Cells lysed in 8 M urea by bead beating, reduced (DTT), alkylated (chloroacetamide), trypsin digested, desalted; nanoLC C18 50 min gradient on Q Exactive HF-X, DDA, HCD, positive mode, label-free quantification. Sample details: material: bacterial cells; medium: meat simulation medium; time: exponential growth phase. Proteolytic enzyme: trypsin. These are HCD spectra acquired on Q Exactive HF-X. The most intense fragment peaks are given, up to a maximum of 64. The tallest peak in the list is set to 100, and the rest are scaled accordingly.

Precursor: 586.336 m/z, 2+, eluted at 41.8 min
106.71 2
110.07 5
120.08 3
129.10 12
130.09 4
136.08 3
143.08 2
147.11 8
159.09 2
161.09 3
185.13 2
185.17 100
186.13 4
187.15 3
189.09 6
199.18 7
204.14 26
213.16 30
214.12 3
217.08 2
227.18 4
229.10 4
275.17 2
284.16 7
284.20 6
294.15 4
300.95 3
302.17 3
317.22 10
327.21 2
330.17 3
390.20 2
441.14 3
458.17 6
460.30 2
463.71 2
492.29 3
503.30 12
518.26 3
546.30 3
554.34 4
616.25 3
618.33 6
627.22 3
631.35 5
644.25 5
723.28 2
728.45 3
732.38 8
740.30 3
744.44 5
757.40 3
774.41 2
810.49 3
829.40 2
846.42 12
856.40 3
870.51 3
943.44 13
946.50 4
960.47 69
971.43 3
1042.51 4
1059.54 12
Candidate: STLLNHLVM[Oxidation]K
Confidence in the match: 0.90
PTMs: oxidation on M9
Elemental formula: C51H90N14O15S
Monoisotopic mass: 1170.6431 Da
Backbone bonds with an ion: 4 of 9
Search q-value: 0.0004
Fragment matches: {"110.07": "immonium H", "129.10": "y1-H2O", "130.09": "y1-NH3", "147.11": "y1", "161.09": "a2", "189.09": "b2", "284.16": "b3-H2O", "294.15": "y2", "302.17": "b3", "460.30": "y8-CH4SO++", "492.29": "y8++", "554.34": "parent-CH4SO++"}